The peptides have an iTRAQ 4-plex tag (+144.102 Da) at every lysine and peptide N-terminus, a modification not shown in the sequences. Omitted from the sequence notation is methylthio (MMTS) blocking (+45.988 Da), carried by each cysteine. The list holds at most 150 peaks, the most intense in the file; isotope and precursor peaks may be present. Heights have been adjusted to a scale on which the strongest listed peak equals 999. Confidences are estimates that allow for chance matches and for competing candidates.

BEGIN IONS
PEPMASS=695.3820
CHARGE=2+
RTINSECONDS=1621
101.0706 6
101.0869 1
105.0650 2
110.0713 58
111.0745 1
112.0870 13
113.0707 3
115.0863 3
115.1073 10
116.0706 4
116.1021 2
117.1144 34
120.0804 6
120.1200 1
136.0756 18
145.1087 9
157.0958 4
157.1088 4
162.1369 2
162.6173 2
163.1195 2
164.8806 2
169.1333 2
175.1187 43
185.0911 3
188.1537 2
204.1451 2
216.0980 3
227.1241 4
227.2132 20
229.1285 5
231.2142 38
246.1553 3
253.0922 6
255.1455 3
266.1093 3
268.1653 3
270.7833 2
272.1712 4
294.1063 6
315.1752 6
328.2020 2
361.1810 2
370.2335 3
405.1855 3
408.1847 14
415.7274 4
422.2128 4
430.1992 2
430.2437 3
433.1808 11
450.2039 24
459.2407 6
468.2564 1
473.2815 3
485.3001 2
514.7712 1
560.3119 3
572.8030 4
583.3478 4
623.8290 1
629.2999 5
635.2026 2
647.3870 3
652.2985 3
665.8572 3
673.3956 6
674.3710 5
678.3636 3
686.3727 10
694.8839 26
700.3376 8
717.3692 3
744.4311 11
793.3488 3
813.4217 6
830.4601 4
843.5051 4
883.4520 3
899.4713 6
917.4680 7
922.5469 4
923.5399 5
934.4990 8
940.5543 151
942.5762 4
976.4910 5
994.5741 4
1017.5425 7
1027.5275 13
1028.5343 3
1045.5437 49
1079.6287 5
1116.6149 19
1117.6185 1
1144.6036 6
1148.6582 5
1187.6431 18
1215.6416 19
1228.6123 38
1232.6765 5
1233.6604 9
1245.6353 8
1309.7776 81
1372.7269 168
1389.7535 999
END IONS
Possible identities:
* CRPVALSQVAR	85%
* CRPIAVSQVAR	5%
More than one peptide fits the precursor and some of the fragments.
PTMs: only the fixed ones
Precursor error: -0.6 ppm
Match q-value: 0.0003
Stretches of unproven order: none
Peaks accounted for, taking the likeliest candidate: 101.0706 imm(Q), 112.0870 imm(R-NH3), 115.1073 reporter, 116.1021 reporter, 117.1144 reporter, 145.1087 whole tag, 157.1088 y(1)-H2O, 175.1187 y(1), 229.1285 y(2)-NH3, 246.1553 y(2), 266.1093 a(1), 294.1063 b(1), 328.2020 y(3)-NH3, 415.7274 b(6) 2+, 422.2128 a(2), 433.1808 b(2)-NH3, 450.2039 b(2), 459.2407 b(7) 2+, 473.2815 y(4), 560.3119 y(5), 572.8030 b(9) 2+, 629.2999 b(4)-NH3, 673.3956 y(6), 686.3727 p-H2O 2+, 700.3376 b(5)-NH3, 717.3692 b(5), 744.4311 y(7), 813.4217 b(6)-NH3, 830.4601 b(6), 843.5051 y(8), 899.4713 b(7)-H2O, 917.4680 b(7), 922.5469 y(9)-H2O, 923.5399 y(9)-NH3, 940.5543 y(9), 1017.5425 a(8), 1027.5275 b(8)-H2O, 1028.5343 b(8)-H2O iso1, 1045.5437 b(8), 1079.6287 y(10)-NH3, 1116.6149 a(9), 1117.6185 a(9) iso1, 1144.6036 b(9), 1187.6431 a(10), 1215.6416 b(10), 1389.7535 p

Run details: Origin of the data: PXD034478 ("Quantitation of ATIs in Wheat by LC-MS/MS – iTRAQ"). The study covers Triticum aestivum and Triticum turgidum subsp. durum. Amylase/trypsin inhibitors (ATIs) were silenced in common wheat (Bobwhite, by RNAi) and durum wheat (Svevo, by CRISPR-Cas9 editing), and controls and silenced lines were compared by several LC-MS/MS quantitation approaches. In this iTRAQ dataset each durum or common wheat repetition combined the control cultivar (two channels) and one silenced line (two channels) in a 4-plex, fractionated into 12 high-pH fractions. Peptides were produced with trypsin as the protease. Instrument | Q Exactive HF.